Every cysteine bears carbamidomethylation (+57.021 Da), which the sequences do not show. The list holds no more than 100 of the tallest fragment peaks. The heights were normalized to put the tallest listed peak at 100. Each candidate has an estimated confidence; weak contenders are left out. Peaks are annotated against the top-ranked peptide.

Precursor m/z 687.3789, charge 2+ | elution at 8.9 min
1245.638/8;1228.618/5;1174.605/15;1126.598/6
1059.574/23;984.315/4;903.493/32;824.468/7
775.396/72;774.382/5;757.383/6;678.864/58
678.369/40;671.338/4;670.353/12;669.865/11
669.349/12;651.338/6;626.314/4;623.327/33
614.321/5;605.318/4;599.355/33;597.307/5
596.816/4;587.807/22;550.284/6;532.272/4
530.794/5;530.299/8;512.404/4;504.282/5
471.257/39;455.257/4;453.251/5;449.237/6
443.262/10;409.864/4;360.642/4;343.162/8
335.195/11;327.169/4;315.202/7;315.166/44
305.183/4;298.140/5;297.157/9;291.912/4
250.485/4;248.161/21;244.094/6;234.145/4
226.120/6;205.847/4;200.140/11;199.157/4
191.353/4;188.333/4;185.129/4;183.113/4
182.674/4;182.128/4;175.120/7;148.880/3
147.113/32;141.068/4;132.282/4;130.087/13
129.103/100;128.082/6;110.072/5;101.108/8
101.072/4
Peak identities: 101.07 immonium Q; 101.11 a1; 129.10 y1-H2O; 130.09 y1-NH3; 147.11 y1; 182.13 b2-H2O; 183.11 b2-NH3; 200.14 b2; 226.12 int(PQ); 244.09 int(ADG); 248.16 y2; 297.16 b3-H2O; 298.14 b3-NH3; 315.17 b3; 327.17 int(PQT); 335.20 y3; 343.16 int(ADGV); 443.26 a5; 449.24 y4; 453.25 b5-H2O; 471.26 b5; 530.30 y10^2+; 532.27 y5-H2O; 550.28 y5; 587.81 y11^2+; 599.36 b6; 605.32 b12-H2O^2+; 614.32 b12^2+; 623.33 y12^2+; 678.37 precursor-H2O^2+; 678.86 precursor-NH3^2+; 757.38 y7-H2O; 775.40 y7; 824.47 b8; 903.49 y8; 1059.57 y10; 1126.60 b11; 1174.61 y11; 1228.62 y12-NH3; 1245.64 y12
Top candidate: KADGVKPQTNSTK
Conf.: confident, 99%
Next best: none in contention
PTMs: none
Precursor mass error: +8.9 ppm
Bond coverage: 10 of 12
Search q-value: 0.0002
Source protein: Calcium/calmodulin-dependent protein kinase type II subunit beta (Camk2b, P28652)
Neutral mass: 1372.743 Da

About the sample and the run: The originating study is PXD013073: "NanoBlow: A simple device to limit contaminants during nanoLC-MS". In terms of species, the sample is from Mus musculus. Experimental condition: material: brain tryptic digest; dose: 500 ng peptide injected. The enzyme used for digestion was trypsin. Setup: Q Exactive, HCD.